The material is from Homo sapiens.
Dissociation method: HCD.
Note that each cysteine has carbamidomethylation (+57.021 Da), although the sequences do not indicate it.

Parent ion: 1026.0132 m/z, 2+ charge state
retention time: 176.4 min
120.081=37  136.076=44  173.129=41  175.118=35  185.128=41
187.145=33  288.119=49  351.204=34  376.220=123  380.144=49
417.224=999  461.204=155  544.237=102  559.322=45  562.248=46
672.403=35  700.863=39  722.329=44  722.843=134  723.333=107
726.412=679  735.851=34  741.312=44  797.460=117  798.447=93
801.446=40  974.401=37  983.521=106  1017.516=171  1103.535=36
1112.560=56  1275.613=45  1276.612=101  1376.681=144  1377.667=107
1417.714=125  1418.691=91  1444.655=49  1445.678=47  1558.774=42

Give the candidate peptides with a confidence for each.
PTFDTITYEWAPPGVTQK (firm)

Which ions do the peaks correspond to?
m/z 726.41: y7
m/z 1017.52: parent-NH3 2+
m/z 461.20: b4
m/z 1376.68: y12
m/z 376.22: y3
m/z 797.46: y8
m/z 983.52: y9
m/z 544.24: b5-H2O
m/z 1112.56: y10
m/z 562.25: b5
m/z 1275.61: y11
m/z 136.08: immonium Y
m/z 120.08: immonium F
m/z 351.20: internal-PPGV

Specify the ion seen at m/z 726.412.
Assignment for m/z 726.412: y7, i.e. the last 7 residues (PPGVTQK), charge 1+.

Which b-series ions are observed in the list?
b4 and b5.

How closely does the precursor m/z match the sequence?
The calculated value is m/z 1026.0097, and the resulting error is +3.5 ppm.

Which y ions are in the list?
y3, y7, y8, y9, y10, y11 and y12.